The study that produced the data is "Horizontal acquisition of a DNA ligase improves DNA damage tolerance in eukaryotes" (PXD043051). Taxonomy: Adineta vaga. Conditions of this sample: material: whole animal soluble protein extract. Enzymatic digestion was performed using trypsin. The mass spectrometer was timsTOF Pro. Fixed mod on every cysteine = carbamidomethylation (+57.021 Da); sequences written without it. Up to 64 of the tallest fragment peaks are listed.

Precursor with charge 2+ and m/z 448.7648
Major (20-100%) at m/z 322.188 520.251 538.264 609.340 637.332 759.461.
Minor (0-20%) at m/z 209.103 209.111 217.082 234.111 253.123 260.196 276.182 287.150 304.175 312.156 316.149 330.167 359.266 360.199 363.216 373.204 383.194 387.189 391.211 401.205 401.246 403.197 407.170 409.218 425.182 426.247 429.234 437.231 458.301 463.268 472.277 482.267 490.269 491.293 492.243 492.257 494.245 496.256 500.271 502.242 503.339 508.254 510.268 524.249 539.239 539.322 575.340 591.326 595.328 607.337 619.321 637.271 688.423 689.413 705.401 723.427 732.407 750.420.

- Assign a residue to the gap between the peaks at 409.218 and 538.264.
  The separation is 129.046, consistent with glutamate (E) at residue mass 129.043.

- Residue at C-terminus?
  Residue: lysine (K).

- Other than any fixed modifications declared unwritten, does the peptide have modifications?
  No.

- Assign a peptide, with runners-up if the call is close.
  HAISEVIK, 99%

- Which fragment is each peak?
  b2 (209.10), int. SE (217.08), y2 (260.20), b3-H2O (304.18), int. ISE-H2O (312.16), int. SEV (316.15), b3 (322.19), int. ISE (330.17), y3 (359.27), b4-H2O (391.21), int. AISE (401.21), b4 (409.22), int. ISEV (429.23), a5 (510.27), b5-H2O (520.25), b5 (538.26), y5 (575.34), a6 (609.34), b6-H2O (619.32), b6 (637.33), y6 (688.42), b7-H2O (732.41), b7 (750.42), y7 (759.46)

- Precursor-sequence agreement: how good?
  Calc. m/z 448.7636, error +2.6 ppm.